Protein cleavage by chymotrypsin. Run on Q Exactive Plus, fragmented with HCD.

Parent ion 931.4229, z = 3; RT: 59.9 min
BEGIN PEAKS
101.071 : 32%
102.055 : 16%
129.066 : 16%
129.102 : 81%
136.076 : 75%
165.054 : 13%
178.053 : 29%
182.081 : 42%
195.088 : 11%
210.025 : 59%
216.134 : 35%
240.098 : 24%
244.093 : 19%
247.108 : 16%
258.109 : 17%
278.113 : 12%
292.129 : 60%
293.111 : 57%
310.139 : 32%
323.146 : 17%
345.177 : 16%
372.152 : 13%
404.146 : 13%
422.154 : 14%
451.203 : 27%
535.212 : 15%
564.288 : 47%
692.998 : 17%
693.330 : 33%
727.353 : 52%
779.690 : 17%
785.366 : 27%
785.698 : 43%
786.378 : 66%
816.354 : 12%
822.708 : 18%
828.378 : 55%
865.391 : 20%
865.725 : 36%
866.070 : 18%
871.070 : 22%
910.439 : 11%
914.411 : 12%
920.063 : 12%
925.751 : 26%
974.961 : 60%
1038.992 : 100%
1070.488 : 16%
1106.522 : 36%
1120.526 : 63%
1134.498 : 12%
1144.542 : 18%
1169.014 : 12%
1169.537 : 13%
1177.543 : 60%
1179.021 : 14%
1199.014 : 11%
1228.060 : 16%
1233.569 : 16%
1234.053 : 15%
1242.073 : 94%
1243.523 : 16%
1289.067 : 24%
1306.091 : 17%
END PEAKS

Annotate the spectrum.
101.071 (immonium Q) | 102.055 (immonium E) | 136.076 (immonium Y) | 182.081 (y1) | 216.134 (b2) | 240.098 (int(EQ-H2O)) | 244.093 (int(NE)) | 258.109 (int(EQ)) | 278.113 (int(YN)) | 292.129 (y2-H2O) | 293.111 (y2-NH3) | 310.139 (y2) | 345.177 (b3) | 372.152 (int(NEQ)) | 422.154 (y3-NH3) | 535.212 (y4-H2O) | 786.378 (b14++) | 816.354 (b7) | 910.439 (b16++) | 925.751 (precursor-NH3+++) | 974.961 (b17++) | 1038.992 (b18++) | 1120.526 (b19++) | 1177.543 (b20++) | 1242.073 (b21++) | 1289.067 (y21++) | 1306.091 (b22++)

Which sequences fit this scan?
SKEC[+57.0215]PVDRTGRVADFTEQYNEQY (0.99)